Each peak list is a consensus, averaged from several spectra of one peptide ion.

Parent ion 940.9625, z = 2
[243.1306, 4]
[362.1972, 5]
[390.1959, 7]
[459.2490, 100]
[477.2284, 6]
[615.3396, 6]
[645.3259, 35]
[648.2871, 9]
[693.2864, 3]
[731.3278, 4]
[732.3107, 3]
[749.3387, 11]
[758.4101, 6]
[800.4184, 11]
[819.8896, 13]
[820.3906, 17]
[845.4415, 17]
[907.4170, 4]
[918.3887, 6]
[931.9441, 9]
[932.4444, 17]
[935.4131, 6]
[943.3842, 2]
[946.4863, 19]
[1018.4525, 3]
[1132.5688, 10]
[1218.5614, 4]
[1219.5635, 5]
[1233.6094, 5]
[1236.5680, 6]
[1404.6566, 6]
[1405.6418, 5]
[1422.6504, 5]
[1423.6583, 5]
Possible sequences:
#1 LEFSGNTWTSLWPGTGK | 99%
PTMs: none; Formula: C87H125N21O26; Calculated mass: 1879.9105 Da; Bond coverage: 11 of 16
Fragment ions:
m/z 243.1306: b2
m/z 362.1972: y4
m/z 390.1959: b3
m/z 459.2490: y5
m/z 477.2284: b4
m/z 645.3259: y6
m/z 648.2871: b6
m/z 731.3278: b7-H2O
m/z 732.3107: b7-NH3
m/z 749.3387: b7
m/z 758.4101: y7
m/z 819.8896: y15²⁺
m/z 820.3906: y15²⁺ M+1
m/z 845.4415: y8
m/z 907.4170: a8
m/z 918.3887: b8-NH3
m/z 931.9441: p-H2O²⁺
m/z 932.4444: p-NH3²⁺
m/z 935.4131: b8
m/z 946.4863: y9
m/z 1018.4525: b9-H2O
m/z 1132.5688: y10
m/z 1218.5614: b11-H2O
m/z 1219.5635: b11-H2O M+1
m/z 1233.6094: y11
m/z 1236.5680: b11
m/z 1404.6566: y13
m/z 1405.6418: y13 M+1
m/z 1422.6504: b12
m/z 1423.6583: b12 M+1

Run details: The sample originates from Zea mays. Tandem mass spectra were obtained by CID.